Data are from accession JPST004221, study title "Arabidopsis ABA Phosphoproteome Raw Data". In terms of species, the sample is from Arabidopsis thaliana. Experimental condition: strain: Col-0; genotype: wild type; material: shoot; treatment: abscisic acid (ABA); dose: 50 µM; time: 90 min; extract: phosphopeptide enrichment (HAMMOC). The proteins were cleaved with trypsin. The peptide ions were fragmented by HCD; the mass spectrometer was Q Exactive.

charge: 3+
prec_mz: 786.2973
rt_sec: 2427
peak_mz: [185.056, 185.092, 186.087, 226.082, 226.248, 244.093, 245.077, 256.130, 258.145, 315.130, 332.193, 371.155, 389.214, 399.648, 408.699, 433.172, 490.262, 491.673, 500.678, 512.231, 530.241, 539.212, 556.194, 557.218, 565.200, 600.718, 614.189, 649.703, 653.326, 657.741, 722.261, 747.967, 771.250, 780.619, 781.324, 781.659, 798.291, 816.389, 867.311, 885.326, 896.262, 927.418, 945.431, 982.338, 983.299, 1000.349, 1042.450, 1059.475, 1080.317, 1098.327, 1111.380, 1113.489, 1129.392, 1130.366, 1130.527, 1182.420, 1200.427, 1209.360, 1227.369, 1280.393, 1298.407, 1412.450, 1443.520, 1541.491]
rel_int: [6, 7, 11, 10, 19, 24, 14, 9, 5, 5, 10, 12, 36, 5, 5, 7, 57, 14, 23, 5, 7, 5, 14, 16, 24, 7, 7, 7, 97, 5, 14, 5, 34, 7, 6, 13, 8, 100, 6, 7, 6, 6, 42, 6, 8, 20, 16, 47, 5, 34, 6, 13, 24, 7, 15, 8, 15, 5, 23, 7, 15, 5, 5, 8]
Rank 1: SPADGEGS[+79.9663]DSDEANEYYTGGQK (favoured); else PSADGEGS[+79.9663]DSDEANEYYTGGQK (outside chance)
The order of two neighbouring residues is in doubt.
Peak labels, taking the likeliest candidate:
* 185.092 = b2
* 186.087 = AN internal
* 226.082 = NE-18 internal
* 244.093 = NE internal
* 245.077 = DE internal
* 256.130 = b3
* 258.145 = y2-17
* 315.130 = EAN internal
* 332.193 = y3
* 371.155 = b4
* 389.214 = y4
* 408.699 = y7^2
* 490.262 = y5
* 530.241 = y9^2
* 539.212 = b6-18
* 557.218 = b6
* 653.326 = y6
* 780.619 = parent-17^3
* 798.291 = b9-98
* 816.389 = y7
* 885.326 = b10-98
* 896.262 = b9
* 927.418 = y8-18
* 945.431 = y8
* 983.299 = b10
* 1000.349 = b11-98
* 1042.450 = y9-17
* 1059.475 = y9
* 1080.317 = b11-18
* 1098.327 = b11
* 1113.489 = y10-17
* 1129.392 = b12-98
* 1200.427 = b13-98
* 1209.360 = b12-18
* 1227.369 = b12
* 1280.393 = b13-18
* 1298.407 = b13
* 1412.450 = b14
* 1443.520 = b15-98
* 1541.491 = b15